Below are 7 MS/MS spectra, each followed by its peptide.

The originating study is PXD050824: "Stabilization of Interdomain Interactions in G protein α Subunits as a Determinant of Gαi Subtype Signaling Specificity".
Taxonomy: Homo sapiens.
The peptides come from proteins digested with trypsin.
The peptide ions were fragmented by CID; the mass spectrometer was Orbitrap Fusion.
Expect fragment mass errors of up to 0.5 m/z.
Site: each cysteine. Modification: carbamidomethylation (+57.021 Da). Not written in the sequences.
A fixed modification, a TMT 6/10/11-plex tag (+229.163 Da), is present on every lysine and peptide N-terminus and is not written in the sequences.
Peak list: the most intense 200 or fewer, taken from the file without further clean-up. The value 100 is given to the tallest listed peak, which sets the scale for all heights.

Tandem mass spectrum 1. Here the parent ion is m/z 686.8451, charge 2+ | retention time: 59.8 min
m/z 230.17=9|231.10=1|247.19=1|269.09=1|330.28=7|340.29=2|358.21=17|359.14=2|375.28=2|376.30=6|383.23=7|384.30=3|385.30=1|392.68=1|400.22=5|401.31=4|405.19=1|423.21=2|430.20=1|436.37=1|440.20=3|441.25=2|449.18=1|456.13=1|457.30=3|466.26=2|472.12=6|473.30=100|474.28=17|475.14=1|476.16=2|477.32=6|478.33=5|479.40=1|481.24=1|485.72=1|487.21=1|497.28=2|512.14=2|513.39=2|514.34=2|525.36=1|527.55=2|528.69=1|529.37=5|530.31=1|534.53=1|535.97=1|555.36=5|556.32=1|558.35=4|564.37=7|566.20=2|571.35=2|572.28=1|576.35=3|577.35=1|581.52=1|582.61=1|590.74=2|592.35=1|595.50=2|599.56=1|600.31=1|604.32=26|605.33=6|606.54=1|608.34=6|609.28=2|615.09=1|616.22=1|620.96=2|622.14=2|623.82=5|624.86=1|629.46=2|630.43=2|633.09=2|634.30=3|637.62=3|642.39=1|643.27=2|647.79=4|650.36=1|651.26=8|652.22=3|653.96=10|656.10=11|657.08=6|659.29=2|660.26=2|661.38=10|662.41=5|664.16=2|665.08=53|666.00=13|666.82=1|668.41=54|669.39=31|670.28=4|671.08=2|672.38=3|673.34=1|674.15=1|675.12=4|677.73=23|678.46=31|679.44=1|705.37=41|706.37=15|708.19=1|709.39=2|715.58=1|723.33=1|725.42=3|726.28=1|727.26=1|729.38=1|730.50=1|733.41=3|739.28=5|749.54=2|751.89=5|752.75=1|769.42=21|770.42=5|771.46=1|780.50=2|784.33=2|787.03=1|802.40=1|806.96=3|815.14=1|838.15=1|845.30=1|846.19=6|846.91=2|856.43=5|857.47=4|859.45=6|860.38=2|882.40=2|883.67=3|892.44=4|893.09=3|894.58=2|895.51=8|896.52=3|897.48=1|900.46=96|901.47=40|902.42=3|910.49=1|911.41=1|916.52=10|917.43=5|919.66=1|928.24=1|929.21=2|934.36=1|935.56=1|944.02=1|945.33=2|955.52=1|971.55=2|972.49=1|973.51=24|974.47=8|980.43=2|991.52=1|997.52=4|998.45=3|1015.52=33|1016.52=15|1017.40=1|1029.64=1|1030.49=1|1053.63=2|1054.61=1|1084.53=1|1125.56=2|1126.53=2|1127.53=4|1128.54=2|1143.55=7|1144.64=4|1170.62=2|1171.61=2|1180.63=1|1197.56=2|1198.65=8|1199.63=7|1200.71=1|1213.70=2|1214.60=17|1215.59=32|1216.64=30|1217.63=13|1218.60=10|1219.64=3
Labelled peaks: {"330.28": "a1", "358.21": "b1", "359.14": "b1 M+1", "383.23": "y4-NH3", "400.22": "y4", "457.30": "y5", "473.30": "b2", "474.28": "b2 M+1", "497.28": "y6-NH3", "514.34": "y6", "576.35": "a3", "604.32": "b3", "605.33": "b3 M+1", "651.26": "y8-NH3", "652.22": "y8-NH3 M+1", "668.41": "y8", "669.39": "y8 M+1", "677.73": "precursor-H2O²⁺", "705.37": "b4", "706.37": "b4 M+1", "769.42": "y9", "770.42": "y9 M+1", "859.45": "b6", "860.38": "b6 M+1", "900.46": "y10", "901.47": "y10 M+1", "916.52": "b7", "917.43": "b7 M+1", "973.51": "b8", "974.47": "b8 M+1", "997.52": "y11-H2O", "1015.52": "y11", "1016.52": "y11 M+1", "1127.53": "b10", "1128.54": "b10 M+1", "1170.62": "a11", "1198.65": "b11", "1199.63": "b11 M+1"}
Call: QDMTPGGGPGAR [very high]
Modified residues: only the fixed ones; Calculated mass: 1371.6768 Da; Explained intensity: 54%; Protein match: Low-density lipoprotein receptor-related protein 10 (LRP10, Q7Z4F1); Residues: 534-545; Observed mass: 1371.676 Da; Order not shown by the fragments: P5-G6, P9-G10

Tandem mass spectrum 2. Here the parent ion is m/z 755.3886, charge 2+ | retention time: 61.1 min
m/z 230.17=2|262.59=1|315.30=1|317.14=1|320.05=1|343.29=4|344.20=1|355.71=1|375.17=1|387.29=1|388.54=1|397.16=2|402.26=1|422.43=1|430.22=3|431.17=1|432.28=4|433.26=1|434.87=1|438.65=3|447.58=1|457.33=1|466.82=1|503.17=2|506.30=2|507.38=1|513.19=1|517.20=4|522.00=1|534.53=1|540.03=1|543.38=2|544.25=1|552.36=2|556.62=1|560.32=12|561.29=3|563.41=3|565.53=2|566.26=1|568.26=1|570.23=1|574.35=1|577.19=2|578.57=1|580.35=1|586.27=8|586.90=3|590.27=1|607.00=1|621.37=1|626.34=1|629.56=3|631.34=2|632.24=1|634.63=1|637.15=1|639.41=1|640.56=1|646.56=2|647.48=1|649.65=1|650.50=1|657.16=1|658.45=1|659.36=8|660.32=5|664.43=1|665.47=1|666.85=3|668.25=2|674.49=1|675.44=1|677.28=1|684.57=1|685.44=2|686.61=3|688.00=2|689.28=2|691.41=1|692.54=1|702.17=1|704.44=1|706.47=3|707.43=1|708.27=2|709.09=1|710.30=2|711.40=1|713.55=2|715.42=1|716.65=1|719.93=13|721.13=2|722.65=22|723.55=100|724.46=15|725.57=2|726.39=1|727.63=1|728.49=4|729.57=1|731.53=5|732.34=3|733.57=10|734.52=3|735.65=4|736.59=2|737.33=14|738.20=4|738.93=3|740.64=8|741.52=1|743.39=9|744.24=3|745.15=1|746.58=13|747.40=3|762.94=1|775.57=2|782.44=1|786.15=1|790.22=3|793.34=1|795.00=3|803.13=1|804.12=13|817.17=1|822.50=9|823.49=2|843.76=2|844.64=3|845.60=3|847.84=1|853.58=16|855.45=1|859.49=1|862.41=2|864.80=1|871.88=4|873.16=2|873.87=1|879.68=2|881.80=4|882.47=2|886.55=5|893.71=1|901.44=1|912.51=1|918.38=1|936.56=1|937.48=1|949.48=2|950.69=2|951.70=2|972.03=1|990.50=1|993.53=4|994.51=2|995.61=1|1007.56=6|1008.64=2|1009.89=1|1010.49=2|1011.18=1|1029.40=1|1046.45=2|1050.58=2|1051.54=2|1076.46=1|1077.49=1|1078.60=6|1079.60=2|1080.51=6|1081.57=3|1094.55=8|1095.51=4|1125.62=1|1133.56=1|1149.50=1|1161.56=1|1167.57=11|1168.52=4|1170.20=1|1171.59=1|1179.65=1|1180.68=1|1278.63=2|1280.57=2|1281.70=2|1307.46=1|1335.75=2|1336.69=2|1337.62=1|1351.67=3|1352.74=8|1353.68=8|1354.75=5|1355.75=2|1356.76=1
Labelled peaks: {"343.29": "b1", "430.22": "b2", "432.28": "y4", "433.26": "y4 M+1", "746.58": "precursor-H2O²⁺", "775.57": "b7", "822.50": "y8", "823.49": "y8 M+1", "993.53": "y11", "994.51": "y11 M+1", "1078.60": "b10", "1079.60": "b10 M+1", "1080.51": "y12", "1081.57": "y12 M+1", "1167.57": "y13", "1168.52": "y13 M+1", "1278.63": "b12", "1335.75": "b13", "1336.69": "b13 M+1"}
Call: LSSGGGSSSETVGR [high]
Modified residues: only the fixed ones; Calculated mass: 1508.7634 Da; Explained intensity: 13%; Protein match: Rho guanine nucleotide exchange factor 17 (ARHGEF17, Q96PE2); Residues: 2038-2051; Observed mass: 1508.763 Da; Order not shown by the fragments: S8-E10, T11-V12

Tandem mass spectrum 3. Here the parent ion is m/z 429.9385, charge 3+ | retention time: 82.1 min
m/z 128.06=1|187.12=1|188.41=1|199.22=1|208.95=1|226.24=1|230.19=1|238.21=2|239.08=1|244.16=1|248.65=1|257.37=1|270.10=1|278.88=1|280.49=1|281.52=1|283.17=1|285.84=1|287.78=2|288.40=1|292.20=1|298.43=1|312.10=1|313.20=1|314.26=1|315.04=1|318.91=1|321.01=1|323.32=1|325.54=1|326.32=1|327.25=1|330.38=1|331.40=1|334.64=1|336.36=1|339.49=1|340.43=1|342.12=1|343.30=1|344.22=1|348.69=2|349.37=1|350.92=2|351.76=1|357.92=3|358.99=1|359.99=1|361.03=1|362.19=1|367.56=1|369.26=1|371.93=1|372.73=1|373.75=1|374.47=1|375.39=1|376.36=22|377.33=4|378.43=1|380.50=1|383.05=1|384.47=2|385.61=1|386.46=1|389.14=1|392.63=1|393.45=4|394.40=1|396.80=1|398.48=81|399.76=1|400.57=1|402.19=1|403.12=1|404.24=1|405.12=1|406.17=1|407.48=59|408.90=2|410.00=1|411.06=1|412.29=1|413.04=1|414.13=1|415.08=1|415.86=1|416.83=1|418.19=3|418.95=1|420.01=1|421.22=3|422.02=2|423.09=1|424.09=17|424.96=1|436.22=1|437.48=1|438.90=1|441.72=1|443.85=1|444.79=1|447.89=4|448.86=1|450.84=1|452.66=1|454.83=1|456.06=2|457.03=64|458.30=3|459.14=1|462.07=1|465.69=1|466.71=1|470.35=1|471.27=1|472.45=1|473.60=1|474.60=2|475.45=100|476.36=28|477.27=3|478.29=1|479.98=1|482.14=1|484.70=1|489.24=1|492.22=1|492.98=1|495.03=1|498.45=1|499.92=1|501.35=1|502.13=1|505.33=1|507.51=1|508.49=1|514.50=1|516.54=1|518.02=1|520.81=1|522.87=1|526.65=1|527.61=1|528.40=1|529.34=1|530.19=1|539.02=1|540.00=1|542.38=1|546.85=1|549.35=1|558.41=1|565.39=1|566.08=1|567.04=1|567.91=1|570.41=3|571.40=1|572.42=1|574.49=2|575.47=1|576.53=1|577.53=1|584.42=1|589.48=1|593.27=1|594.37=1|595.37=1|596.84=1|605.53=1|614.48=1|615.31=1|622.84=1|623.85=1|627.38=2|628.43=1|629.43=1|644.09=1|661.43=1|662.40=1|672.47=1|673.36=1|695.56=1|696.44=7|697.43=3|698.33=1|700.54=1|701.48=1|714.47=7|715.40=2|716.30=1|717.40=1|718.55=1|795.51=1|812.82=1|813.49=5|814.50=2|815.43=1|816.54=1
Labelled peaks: {"238.21": "y2²⁺", "287.78": "y3²⁺", "348.69": "b6-H2O²⁺", "357.92": "b6²⁺", "376.36": "y1", "377.33": "y1 M+1", "398.48": "b7-H2O²⁺", "407.48": "b7²⁺", "424.09": "precursor-H2O³⁺", "447.89": "b8-H2O²⁺", "457.03": "b8²⁺", "475.45": "y2", "476.36": "y2 M+1", "570.41": "b4", "571.40": "b4 M+1", "696.44": "b6-H2O", "697.43": "b6-H2O M+1", "714.47": "b6", "715.40": "b6 M+1", "813.49": "b7", "814.50": "b7 M+1"}
Call: SGPVGSVVK [very high]
Modified residues: only the fixed ones; Calculated mass: 1286.7964 Da; Explained intensity: 83%; Protein match: Erbin (ERBIN, Q96RT1); Residues: 861-869; Observed mass: 1286.794 Da; Order not shown by the fragments: S1-V4, G5-S6

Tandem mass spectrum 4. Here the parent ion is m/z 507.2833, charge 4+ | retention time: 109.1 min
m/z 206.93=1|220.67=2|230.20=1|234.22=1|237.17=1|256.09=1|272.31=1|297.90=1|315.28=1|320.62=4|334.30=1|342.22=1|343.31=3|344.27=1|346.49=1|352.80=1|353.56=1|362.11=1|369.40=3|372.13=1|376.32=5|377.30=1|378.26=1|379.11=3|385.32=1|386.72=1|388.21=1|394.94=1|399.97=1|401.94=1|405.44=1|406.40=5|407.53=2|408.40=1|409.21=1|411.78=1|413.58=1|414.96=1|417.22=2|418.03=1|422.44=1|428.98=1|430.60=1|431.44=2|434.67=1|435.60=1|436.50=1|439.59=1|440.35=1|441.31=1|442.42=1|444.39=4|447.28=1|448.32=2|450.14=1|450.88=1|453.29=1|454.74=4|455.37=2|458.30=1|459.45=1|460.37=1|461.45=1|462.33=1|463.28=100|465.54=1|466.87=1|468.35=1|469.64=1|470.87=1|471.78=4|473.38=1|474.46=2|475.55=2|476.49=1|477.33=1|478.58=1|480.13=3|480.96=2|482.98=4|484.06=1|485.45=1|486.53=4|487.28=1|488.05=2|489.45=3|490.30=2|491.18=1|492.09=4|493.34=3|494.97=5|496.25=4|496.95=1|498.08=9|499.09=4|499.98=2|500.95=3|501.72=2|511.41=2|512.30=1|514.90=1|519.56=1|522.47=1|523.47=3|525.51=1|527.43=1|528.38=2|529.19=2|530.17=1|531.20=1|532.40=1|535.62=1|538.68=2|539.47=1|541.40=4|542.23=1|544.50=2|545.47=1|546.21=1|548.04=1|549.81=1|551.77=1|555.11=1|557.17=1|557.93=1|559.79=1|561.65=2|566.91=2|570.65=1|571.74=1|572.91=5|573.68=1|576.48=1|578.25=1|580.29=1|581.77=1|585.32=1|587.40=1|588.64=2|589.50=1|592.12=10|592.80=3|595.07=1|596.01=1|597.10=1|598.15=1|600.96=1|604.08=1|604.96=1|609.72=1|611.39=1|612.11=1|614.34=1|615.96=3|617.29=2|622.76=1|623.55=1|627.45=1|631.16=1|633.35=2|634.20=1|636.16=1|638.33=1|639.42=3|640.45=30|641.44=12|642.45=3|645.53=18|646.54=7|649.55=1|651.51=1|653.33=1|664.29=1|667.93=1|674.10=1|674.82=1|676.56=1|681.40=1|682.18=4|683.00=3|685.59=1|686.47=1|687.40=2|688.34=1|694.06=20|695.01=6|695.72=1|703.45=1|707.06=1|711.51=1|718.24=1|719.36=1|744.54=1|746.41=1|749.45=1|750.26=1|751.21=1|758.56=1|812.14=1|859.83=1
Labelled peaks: {"343.31": "b1", "463.28": "y12³⁺", "493.34": "b3-H2O", "640.45": "b4", "641.44": "b4 M+1", "645.53": "y11²⁺", "694.06": "y12²⁺"}
Call: LPAEPPALLQTHPPCR [high]
Modified residues: only the fixed ones; Calculated mass: 2025.1033 Da; Explained intensity: 39%; Protein match: A-kinase anchor protein 1, mitochondrial (AKAP1, Q92667); Residues: 88-103; Observed mass: 2025.104 Da; Order not shown by the fragments: P2-E4, P6-R16

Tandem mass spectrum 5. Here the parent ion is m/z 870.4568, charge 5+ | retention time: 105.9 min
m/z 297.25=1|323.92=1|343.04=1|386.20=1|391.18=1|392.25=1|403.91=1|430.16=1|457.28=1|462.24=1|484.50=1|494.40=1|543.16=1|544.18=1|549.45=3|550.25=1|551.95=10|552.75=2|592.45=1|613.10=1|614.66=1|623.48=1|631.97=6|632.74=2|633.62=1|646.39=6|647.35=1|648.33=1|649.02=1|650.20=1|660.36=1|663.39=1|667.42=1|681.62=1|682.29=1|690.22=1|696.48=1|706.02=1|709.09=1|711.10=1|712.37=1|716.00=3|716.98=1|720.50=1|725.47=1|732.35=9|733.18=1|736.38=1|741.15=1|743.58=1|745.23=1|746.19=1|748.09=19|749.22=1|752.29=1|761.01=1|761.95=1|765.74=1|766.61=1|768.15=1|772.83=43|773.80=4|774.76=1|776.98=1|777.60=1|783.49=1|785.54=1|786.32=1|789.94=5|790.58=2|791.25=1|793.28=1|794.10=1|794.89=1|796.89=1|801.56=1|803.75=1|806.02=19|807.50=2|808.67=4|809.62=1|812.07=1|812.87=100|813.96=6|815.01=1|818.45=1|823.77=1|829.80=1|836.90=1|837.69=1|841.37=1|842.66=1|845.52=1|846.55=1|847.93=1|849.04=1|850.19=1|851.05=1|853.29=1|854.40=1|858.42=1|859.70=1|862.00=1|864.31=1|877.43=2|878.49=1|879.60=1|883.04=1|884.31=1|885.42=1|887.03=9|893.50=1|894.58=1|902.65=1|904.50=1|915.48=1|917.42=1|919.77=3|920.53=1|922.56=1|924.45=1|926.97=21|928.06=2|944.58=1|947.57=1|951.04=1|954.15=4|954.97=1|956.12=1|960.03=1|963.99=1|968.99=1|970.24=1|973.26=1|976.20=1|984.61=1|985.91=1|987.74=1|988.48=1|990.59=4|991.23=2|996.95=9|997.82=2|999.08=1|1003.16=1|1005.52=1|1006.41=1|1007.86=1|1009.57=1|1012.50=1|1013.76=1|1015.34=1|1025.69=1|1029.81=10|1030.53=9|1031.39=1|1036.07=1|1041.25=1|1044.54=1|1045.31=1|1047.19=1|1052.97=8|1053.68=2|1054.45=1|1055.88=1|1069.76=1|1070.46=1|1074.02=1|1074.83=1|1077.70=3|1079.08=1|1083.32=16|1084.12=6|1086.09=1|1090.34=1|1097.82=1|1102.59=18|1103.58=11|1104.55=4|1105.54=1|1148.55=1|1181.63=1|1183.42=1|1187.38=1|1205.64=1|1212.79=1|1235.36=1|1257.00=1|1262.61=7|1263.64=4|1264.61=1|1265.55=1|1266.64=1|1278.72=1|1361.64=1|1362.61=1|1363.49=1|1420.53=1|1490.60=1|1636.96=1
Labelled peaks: {"549.45": "y5", "551.95": "y10²⁺", "631.97": "y11²⁺", "646.39": "y6", "647.35": "y6 M+1", "954.15": "b22³⁺", "996.95": "b23³⁺", "1029.81": "y19²⁺ or b24³⁺", "1083.32": "b25³⁺", "1102.59": "y10", "1103.58": "y10 M+1", "1262.61": "y11", "1263.64": "y11 M+1"}
Call: KEPGPPGGSSSFLHKPFPGGPLQVCPQACPSASER [high]
Modified residues: only the fixed ones; Calculated mass: 4347.2501 Da; Explained intensity: 22%; Protein match: Disks large homolog 5 (DLG5, Q8TDM6); Residues: 856-890; Observed mass: 4347.248 Da; Order not shown by the fragments: K1-L22, P26-C29, S31-R35

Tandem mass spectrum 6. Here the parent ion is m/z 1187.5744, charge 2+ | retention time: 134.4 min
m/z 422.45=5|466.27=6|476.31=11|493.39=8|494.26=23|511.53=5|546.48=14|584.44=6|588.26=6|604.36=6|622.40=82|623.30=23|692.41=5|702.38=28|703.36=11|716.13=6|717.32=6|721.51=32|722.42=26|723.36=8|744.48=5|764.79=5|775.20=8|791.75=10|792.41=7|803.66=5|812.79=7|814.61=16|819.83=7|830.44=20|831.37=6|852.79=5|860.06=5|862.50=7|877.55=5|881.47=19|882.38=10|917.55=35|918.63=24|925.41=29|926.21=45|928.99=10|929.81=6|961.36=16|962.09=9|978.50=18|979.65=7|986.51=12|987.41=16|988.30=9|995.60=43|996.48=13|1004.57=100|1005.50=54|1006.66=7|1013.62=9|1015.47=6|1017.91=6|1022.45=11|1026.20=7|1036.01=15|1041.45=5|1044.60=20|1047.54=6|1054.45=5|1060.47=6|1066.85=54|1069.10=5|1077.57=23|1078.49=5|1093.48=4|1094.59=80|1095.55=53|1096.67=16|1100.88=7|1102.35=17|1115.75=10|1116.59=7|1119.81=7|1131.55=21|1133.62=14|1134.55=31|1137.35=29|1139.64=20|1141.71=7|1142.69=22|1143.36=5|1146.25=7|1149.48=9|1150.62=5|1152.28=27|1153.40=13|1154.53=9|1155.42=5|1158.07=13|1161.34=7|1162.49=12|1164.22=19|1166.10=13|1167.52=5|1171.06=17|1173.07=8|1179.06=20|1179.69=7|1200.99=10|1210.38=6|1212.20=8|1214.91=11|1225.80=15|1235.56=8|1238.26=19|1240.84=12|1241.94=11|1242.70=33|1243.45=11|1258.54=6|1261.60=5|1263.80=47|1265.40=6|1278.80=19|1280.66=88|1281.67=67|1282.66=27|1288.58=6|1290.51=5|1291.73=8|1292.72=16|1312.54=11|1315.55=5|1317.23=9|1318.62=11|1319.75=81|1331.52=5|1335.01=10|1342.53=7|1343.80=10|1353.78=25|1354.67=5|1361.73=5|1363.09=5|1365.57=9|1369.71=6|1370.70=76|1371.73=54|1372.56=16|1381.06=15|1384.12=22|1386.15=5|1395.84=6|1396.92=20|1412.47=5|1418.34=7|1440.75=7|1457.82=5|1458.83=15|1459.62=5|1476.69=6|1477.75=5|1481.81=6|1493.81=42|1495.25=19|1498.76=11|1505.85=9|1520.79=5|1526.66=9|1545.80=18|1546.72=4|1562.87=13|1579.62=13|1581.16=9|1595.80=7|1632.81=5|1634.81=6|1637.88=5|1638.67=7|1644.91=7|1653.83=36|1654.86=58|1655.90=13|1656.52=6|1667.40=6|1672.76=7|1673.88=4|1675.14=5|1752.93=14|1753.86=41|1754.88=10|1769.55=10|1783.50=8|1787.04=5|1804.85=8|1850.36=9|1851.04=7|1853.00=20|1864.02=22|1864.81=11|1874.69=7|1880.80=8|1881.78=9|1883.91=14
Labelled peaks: {"466.27": "a2", "476.31": "b2-H2O", "494.26": "b2", "604.36": "b3-H2O", "622.40": "b3", "623.30": "b3 M+1", "702.38": "y5", "703.36": "y5 M+1", "721.51": "b4", "830.44": "y6", "831.37": "y6 M+1", "881.47": "b5", "882.38": "b5 M+1", "917.55": "y7", "918.63": "y7 M+1", "978.50": "b6-NH3", "979.65": "b6-NH3 M+1", "986.51": "y8-H2O", "995.60": "b6", "996.48": "b6 M+1", "1004.57": "y8", "1005.50": "y8 M+1", "1077.57": "b7-NH3", "1078.49": "b7-NH3 M+1", "1094.59": "b7", "1095.55": "b7 M+1", "1133.62": "y9", "1280.66": "y10", "1281.67": "y10 M+1", "1353.78": "b9-NH3", "1354.67": "b9-NH3 M+1", "1361.73": "y11-H2O", "1370.70": "b9", "1371.73": "b9 M+1", "1440.75": "b10-NH3", "1457.82": "b10", "1493.81": "y12", "1653.83": "y13", "1654.86": "b12-H2O", "1655.90": "b12-H2O M+1", "1752.93": "y14", "1787.04": "b13", "1883.91": "b14-NH3"}
Call: TYQVCNVFESSQNNWLR [very high]
Modified residues: only the fixed ones; Calculated mass: 2373.1375 Da; Explained intensity: 41%; Protein match: Ephrin type-B receptor 2 (EPHB2, P29323); Residues: 58-74; Observed mass: 2373.134 Da; Order not shown by the fragments: T1-Y2, N14-R17

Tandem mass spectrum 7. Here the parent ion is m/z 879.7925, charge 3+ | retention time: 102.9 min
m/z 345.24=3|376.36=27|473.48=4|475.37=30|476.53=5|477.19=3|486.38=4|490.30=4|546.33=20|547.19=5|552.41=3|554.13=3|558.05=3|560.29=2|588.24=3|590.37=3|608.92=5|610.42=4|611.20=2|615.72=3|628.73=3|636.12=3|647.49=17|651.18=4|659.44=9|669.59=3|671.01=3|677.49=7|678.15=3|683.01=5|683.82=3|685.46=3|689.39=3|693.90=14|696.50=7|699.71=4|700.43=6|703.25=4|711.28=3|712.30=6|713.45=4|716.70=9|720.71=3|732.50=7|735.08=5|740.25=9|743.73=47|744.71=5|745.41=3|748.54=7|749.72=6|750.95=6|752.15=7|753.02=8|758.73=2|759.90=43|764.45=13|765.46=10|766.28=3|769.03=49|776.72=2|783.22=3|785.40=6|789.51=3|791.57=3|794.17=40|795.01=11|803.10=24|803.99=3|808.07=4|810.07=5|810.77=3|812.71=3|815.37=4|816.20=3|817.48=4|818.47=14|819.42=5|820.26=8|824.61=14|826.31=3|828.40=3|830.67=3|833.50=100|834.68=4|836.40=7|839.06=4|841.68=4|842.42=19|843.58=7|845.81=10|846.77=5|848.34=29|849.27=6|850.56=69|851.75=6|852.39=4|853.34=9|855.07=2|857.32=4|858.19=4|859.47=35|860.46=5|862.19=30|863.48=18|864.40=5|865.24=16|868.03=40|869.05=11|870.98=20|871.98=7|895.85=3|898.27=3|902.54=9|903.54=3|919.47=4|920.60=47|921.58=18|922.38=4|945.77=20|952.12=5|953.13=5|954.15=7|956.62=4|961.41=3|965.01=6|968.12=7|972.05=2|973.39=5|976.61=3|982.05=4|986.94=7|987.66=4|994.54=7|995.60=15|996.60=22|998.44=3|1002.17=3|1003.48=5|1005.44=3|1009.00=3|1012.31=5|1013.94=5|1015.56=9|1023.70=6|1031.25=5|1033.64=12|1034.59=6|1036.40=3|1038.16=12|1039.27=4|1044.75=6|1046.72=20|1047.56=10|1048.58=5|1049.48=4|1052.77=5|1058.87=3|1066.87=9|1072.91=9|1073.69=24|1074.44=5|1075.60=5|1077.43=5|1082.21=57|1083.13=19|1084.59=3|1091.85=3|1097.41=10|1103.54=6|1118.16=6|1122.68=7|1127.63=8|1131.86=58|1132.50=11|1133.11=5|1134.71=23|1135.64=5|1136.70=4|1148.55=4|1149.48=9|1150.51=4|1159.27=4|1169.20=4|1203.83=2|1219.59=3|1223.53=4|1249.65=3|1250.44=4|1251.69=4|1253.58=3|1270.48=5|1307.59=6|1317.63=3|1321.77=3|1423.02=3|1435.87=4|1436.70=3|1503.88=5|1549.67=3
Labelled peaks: {"376.36": "y1", "475.37": "y2", "476.53": "y2 M+1", "546.33": "y3", "547.19": "y3 M+1", "647.49": "y4", "659.44": "b11²⁺", "693.90": "b12-H2O²⁺", "716.70": "y19³⁺", "748.54": "y5", "794.17": "b14-H2O²⁺", "803.10": "b14²⁺", "850.56": "b15-H2O²⁺", "859.47": "b15²⁺", "863.48": "y6", "864.40": "y6 M+1", "902.54": "y7-H2O", "920.60": "y7", "921.58": "y7 M+1", "945.77": "b17²⁺", "1015.56": "y8-H2O", "1033.64": "y8", "1034.59": "y8 M+1", "1046.72": "b19²⁺", "1082.21": "b20²⁺", "1103.54": "b9", "1131.86": "b21²⁺", "1134.71": "y9", "1135.64": "y9 M+1", "1317.63": "b11"}
Call: SSSHDSGTDITSVTLGDTTAVK [very high]
Modified residues: only the fixed ones; Calculated mass: 2636.3547 Da; Explained intensity: 34%; Protein match: Histone-lysine N-methyltransferase 2A (KMT2A, Q03164); Residues: 936-957; Observed mass: 2636.356 Da; Order not shown by the fragments: S1-S3, H4-D9, I10-T11, S12-V13